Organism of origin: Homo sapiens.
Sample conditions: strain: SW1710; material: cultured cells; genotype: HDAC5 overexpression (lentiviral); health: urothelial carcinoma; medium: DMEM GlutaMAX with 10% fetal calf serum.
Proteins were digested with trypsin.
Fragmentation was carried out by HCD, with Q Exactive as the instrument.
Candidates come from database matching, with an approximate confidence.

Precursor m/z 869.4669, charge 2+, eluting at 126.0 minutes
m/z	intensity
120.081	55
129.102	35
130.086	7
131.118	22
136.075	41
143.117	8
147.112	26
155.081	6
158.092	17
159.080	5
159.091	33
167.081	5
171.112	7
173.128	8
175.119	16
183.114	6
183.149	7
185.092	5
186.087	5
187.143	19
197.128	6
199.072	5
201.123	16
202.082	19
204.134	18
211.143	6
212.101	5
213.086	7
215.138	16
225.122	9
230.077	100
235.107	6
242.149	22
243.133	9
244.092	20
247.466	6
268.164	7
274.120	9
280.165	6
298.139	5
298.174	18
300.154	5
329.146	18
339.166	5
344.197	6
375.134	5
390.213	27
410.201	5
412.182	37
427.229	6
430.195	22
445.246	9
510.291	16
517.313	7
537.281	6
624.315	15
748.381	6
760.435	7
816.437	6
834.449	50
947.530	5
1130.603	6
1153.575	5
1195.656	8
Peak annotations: 147.112 y_1 +K, 204.134 y_2 +G, 390.213 y_3 +W, 537.281 y_4 +F, 624.315 y_5 +S, 834.449 y_7 +PL, 947.530 y_8 +L, 1195.656 y_10 +TF, 230.077 b_2 +(+57.02)-GD, 329.146 b_3 +V, 430.195 b_4 +T, 129.102 y_1-H2O, 130.086 y_1-NH3, 816.437 y_7-H2O, 412.182 b_4-H2O, 202.082 a_2, 173.128 int. VT-CO, 183.114 int. VT-H2O, 183.149 int. LP-CO, 187.143 int. TL-CO, 197.128 int. TL-H2O, 201.123 int. VT, 211.143 int. LP, 215.138 int. TL, 235.107 int. SF, 280.165 int. PLS-H2O, 298.174 int. PLS, 445.246 int. PLSF, 120.081 immonium F, 159.091 immonium W
First choice: (+57.02)-GDVTLTFLPLSFWGK
Certainty: 75%